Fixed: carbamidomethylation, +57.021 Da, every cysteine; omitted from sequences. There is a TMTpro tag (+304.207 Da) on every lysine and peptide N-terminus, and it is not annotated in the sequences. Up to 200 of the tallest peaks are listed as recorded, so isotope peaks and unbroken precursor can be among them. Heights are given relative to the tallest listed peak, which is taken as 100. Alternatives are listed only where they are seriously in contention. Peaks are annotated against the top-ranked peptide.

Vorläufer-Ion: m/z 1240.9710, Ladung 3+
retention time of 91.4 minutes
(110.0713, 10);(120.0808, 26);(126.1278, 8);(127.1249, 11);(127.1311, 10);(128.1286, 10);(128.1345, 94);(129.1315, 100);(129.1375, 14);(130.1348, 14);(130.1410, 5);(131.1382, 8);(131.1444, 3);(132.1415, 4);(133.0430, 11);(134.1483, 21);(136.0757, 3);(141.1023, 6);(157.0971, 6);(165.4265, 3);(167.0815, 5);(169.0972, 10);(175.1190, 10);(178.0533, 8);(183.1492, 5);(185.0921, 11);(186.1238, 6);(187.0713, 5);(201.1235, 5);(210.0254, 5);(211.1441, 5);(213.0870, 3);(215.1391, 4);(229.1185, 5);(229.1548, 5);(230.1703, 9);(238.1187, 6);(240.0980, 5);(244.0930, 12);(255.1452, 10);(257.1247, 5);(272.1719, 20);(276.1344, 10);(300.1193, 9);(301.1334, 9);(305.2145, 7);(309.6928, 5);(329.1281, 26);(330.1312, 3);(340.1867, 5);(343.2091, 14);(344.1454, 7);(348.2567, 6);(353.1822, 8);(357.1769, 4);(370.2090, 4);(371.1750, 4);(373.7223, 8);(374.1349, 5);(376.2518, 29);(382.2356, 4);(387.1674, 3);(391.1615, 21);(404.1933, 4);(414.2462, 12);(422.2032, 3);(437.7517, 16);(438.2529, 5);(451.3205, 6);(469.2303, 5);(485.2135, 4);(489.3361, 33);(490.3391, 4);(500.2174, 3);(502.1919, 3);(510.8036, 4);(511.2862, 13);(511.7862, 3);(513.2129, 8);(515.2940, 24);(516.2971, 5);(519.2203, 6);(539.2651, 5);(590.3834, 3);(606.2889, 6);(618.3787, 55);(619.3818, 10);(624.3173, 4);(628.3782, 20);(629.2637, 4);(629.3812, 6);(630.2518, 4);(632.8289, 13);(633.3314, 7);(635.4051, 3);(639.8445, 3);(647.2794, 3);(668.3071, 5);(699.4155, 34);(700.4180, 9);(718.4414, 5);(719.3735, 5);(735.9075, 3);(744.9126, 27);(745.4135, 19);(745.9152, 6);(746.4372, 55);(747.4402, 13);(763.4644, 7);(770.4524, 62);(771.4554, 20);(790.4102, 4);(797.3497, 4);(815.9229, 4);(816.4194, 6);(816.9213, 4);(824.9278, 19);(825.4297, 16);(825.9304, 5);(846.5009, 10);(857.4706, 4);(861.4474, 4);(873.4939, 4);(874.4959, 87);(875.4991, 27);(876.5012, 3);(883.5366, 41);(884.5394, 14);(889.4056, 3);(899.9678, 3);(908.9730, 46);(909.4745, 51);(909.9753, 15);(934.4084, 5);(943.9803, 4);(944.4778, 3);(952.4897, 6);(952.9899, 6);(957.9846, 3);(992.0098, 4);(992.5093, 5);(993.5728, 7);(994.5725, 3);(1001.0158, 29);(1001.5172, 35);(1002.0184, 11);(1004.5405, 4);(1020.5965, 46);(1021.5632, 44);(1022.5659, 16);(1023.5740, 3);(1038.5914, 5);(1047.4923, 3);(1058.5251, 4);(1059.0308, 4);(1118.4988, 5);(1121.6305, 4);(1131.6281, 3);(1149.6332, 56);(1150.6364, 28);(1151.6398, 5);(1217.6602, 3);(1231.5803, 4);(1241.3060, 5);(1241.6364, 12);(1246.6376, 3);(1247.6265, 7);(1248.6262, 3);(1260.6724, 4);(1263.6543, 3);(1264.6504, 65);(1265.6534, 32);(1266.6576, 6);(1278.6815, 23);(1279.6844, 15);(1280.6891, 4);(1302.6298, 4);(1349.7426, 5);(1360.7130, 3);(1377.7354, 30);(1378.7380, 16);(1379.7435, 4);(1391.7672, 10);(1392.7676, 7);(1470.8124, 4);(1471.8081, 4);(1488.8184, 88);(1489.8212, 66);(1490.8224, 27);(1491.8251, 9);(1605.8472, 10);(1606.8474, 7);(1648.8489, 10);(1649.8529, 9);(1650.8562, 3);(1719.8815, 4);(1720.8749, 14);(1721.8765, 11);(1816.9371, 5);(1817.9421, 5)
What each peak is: 129.1315: reporter, 128.1345: reporter, 1488.8184: y14, 874.4959: b5, 1489.8212: y14 isotope, 1264.6504: b8, 770.4524: y8, 1149.6332: b7, 618.3787: b3, 746.4372: b4, 909.4745: y17++ isotope, 1020.5965: y10, 908.9730: y17++, 1021.5632: b6, 883.5366: y9, 1001.5172: y19++ isotope, 699.4155: y7, 489.3361: b2, 1265.6534: b8 isotope, 1377.7354: b9, 376.2518: b1, 1001.0158: y19++, 1150.6364: b7 isotope, 744.9126: y14++, 1490.8224: y14 2nd isotope, 875.4991: b5 isotope, 329.1281: internal PAC, 120.0808: imm F, 515.2940: y5, 1278.6815: y12, 391.1615: internal FQD, 134.1483: reporter, 771.4554: y8 isotope, 628.3782: y6, 272.1719: y2, 824.9278: y15++, 745.4135: y14++ isotope, 825.4297: y15++ isotope, 1378.7380: b9 isotope, 1022.5659: b6 isotope, 909.9753: y17++ 2nd isotope, 1279.6844: y12 isotope, 130.1348: reporter, 884.5394: y9 isotope, 129.1375: reporter, 1720.8749: b12, 343.2091: y3, 747.4402: b4 isotope, 244.0930: internal QD, 414.2462: y4, 1002.0184: y19++ 2nd isotope, 127.1249: reporter, 185.0921: internal PS, 133.0430: imm C(cam), 1721.8765: b12 isotope, 1648.8489: y15, 276.1344: internal QF, 128.1286: reporter, 846.5009: a5, 619.3818: b3 isotope, 127.1311: reporter, 110.0713: imm H, 1605.8472: b11, 169.0972: internal PA, 175.1190: y1, 255.1452: y2-NH3, 1391.7672: y13, 1491.8251: y14 3rd isotope, 1649.8529: y15 isotope, 300.1193: internal DPS, 700.4180: y7 isotope, 513.2129: internal PSPAC, 353.1822: internal PSPA, 126.1278: reporter, 131.1382: reporter, 305.2145: tag ion, 344.1454: internal LDD, 993.5728: a6, 1606.8474: b11 isotope, 1247.6265: b8-NH3, 1392.7676: y13 isotope, 157.0971: internal PS-CO, 606.2889: internal PLEEH, 745.9152: y14++ 2nd isotope, 816.4194: y15-NH3++, 348.2567: a1, 141.1023: internal PA-CO, 952.4897: y18++, 629.3812: y6 isotope, 952.9899: y18++ isotope, 519.2203: internal QFQD, 1266.6576: b8 2nd isotope, 340.1867: internal PLE, 130.1410: reporter, 183.1492: internal PL-CO, 201.1235: internal DI-CO, 1816.9371: y17, 229.1185: internal DI, 718.4414: a4, 469.2303: internal PLEE, 257.1247: internal QQ, 825.9304: y15++ 2nd isotope, 167.0815: internal PS-H2O, 516.2971: y5 isotope, 539.2651: internal PACPL, 1817.9421: y17 isotope, 719.3735: internal PLEEHL, 668.3071: internal PACPLE, 211.1441: internal PL, 1151.6398: b7 2nd isotope, 1349.7426: a9, 992.5093: y19-H2O++ isotope, 490.3391: b2 isotope, 1470.8124: y14-H2O, 132.1415: reporter, 1471.8081: y14-H2O isotope, 1004.5405: b6-NH3, 992.0098: y19-H2O++, 857.4706: b5-NH3, 1059.0308: y20++ isotope, 215.1391: internal LT, 371.1750: internal CPL, 815.9229: y15-H2O++, 1719.8815: y16, 357.1769: internal QDI, 510.8036: y10++, 943.9803: y18-NH3++, 1121.6305: a7, 1379.7435: b9 2nd isotope, 1260.6724: y12-H2O, 1058.5251: y20++, 1280.6891: y12 2nd isotope, 404.1933: internal QQF, 816.9213: y15-NH3++ isotope, 590.3834: a3, 131.1444: reporter, 899.9678: y17-H2O++, 500.2174: internal CPLE, 639.8445: y12++, 944.4778: y18-NH3++ isotope, 1360.7130: b9-NH3, 1248.6262: b8-NH3 isotope, 330.1312: internal PAC isotope, 1023.5740: b6 2nd isotope, 1246.6376: b8-H2O, 735.9075: y14-H2O++, 994.5725: a6 isotope, 1650.8562: y15 2nd isotope, 876.5012: b5 2nd isotope, 213.0870: internal DP
Hits: {"ALEQQFQDILDDPSPACPLEEHLAALTAAPR": "99%"}
Modifications: only the fixed ones | Chemical formula: C157[13C]7H259N41[15N]2O53S | Calculated mass: 3719.8790 Da | Precursor error: +3.3 ppm | Matched intensity: 90% | Cleavages seen: 28 of 30 | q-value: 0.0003 | Neutral mass: 3719.891 Da | Order not shown by the fragments: L10-D11

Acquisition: Species in the dataset: Acyrthosiphon pisum and Mus musculus. Sample conditions: material: tissue membrane protein fraction (pooled TMT mix of six tissues); tmt channels: kidney, heart, brain, liver, brown adipose tissue, white adipose tissue (2 replicates each), tissue mixture; extract: SDC-ACE enriched de-palmitoylated peptides; method: TMTpro labelling, high pH RP fractionation, Orbitrap Exploris 480, HCD; fraction: high pH fraction 05. Enzymatic digestion was performed using trypsin. Precursors were fragmented using HCD.